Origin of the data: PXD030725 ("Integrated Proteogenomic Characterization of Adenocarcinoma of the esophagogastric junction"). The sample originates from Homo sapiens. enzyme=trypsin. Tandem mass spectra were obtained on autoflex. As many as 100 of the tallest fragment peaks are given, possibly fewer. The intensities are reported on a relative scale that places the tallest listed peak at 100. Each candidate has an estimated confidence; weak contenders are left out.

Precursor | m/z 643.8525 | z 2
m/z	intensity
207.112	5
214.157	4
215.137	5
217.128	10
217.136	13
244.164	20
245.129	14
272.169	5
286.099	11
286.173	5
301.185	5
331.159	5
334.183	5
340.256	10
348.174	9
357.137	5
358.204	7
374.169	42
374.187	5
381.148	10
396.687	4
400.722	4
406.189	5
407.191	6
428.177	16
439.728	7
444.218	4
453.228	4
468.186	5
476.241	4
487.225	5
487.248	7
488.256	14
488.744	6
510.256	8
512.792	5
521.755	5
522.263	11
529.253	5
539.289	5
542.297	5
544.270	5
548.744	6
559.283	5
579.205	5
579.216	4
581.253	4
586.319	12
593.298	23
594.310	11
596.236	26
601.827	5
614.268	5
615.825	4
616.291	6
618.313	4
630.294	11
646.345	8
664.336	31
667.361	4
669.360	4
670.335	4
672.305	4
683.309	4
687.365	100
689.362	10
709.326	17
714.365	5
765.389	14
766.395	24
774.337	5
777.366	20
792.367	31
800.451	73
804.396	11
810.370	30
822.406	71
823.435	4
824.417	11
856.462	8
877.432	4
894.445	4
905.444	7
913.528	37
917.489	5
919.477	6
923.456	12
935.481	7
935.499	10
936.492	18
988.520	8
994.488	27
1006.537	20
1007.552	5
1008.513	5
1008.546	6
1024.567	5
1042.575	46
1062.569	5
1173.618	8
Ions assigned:
217.136: a2
244.164: y2
245.129: b2
358.204: y3
374.169: b3
400.722: y7(2+)
487.248: y4
512.792: y9-18(2+)
586.319: y5
669.360: y6-18
670.335: y6-17
687.365: y6
800.451: b7
913.528: y8
1024.567: y9-18
1042.575: y9
1173.618: y10
Putative IDs: {"LMEIITVENPK": "99%"}
Modified residues: none
Elemental formula: C57H99N13O18S
Matched intensity: 33%
Stretches of unproven order: P10-K11
Probably mixed in: GHDASQITLALGTAASYPR, 3+, precursor 643.66. Ions: y2 272.169, b4 381.148, y4 522.263, y5 593.298, b6 596.236, y6 664.336, b7 709.326, y7 765.389, b8 810.370, y8 822.406, b9 923.456, y9 935.481, b10 994.488